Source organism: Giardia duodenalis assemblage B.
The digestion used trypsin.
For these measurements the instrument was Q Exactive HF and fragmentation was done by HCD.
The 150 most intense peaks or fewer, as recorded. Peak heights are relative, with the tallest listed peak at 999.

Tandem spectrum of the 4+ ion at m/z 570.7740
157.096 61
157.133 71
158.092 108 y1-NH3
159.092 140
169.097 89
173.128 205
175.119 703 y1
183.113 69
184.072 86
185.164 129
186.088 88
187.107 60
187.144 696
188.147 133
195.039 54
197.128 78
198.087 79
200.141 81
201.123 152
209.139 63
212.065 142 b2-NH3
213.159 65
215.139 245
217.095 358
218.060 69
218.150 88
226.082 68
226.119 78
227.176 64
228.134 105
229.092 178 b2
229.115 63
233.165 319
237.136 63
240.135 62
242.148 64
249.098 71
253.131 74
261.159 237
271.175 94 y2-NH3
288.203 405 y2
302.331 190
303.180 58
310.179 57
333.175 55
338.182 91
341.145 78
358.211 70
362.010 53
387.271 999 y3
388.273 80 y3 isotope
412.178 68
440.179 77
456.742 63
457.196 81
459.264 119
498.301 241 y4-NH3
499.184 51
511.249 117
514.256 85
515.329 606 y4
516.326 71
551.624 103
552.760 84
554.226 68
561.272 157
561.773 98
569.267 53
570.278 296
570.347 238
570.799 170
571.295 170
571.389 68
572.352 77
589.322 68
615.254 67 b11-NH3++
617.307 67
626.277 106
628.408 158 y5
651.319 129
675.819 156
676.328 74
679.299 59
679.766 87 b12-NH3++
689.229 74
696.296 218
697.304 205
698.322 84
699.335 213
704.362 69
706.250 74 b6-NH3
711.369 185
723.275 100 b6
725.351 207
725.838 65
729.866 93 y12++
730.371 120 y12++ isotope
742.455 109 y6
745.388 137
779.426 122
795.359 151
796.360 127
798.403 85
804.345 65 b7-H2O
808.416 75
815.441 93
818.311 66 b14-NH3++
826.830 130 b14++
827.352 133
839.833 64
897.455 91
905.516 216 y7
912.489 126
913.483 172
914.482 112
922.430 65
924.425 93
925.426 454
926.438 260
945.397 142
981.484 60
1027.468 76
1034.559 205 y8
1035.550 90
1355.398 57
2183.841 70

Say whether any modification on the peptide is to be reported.
No modifications to list.

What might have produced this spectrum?
NNQHDNVDTAHEYNLQVLR 99%

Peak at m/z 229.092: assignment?
The ion at m/z 229.092 is b2, corresponding to the first 2 residues (NN), charge 1+.

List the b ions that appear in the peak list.
b2, b6 and b14.

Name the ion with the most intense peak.
m/z 387.271 is labelled y3, which refers to the last 3 residues (VLR), charge 1+.